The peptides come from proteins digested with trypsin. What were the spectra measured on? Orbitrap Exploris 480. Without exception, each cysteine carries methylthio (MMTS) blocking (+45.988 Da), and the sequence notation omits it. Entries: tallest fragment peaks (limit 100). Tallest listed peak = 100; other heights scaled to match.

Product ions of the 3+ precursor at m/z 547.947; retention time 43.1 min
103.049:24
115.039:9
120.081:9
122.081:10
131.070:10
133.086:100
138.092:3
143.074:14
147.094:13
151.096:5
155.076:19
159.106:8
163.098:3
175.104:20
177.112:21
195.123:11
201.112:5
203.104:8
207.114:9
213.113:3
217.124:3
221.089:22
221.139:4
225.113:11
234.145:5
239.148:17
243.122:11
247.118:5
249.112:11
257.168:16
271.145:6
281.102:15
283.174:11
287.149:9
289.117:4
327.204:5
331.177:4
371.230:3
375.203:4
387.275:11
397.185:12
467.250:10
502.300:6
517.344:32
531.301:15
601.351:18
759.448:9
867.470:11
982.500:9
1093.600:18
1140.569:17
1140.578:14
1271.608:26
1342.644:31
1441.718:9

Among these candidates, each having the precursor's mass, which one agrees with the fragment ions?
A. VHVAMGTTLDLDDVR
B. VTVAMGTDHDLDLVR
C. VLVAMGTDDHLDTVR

Answer: B, VTVAMGTDHDLDLVR.

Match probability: 99%
Peak labels:
371.230  b4
387.275  y3
502.300  y4
867.470  y7
982.500  y8
1140.569  y10
1271.608  y11
1342.644  y12
1441.718  y13